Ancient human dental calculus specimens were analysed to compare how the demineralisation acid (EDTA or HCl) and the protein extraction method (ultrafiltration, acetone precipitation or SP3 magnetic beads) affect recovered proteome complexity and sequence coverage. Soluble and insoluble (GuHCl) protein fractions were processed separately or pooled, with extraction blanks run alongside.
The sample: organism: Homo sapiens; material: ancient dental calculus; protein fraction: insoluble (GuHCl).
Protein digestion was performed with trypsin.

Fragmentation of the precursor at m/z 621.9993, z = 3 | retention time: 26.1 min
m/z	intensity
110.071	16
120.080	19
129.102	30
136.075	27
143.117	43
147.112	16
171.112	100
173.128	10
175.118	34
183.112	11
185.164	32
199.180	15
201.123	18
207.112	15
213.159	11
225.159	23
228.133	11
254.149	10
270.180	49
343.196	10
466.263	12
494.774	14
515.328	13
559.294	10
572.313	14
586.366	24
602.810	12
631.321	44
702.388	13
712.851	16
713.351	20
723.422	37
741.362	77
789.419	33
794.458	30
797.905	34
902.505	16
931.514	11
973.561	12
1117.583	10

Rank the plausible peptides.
{"VAVIGYGSQ[Deamidated]GHAHALNLR": "99%"}

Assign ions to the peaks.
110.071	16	imm(H)
120.080	19	?
129.102	30	?
136.075	27	imm(Y)
143.117	43	a2
147.112	16	?
171.112	100	b2
173.128	10	?
175.118	34	y1
183.112	11	?
185.164	32	int VI-CO
199.180	15	?
201.123	18	?
207.112	15	?
213.159	11	int VI
225.159	23	?
228.133	11	int LN
254.149	10	?
270.180	49	b3
343.196	10	?
466.263	12	y8^2+
494.774	14	y9^2+
515.328	13	y4
559.294	10	y10^2+
572.313	14	?
586.366	24	y5
602.810	12	y11^2+
631.321	44	y12^2+
702.388	13	?
712.851	16	y13^2+
713.351	20	y13^2+ isotope
723.422	37	y6
741.362	77	y14^2+
789.419	33	?
794.458	30	y7
797.905	34	y15^2+
902.505	16	?
931.514	11	y8
973.561	12	?
1117.583	10	y10

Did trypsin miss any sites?
No missed cleavages.

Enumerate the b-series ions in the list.
b2 and b3.

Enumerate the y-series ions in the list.
y1, y4, y5, y6, y7, y8, y9, y10, y11, y12, y13, y14 and y15.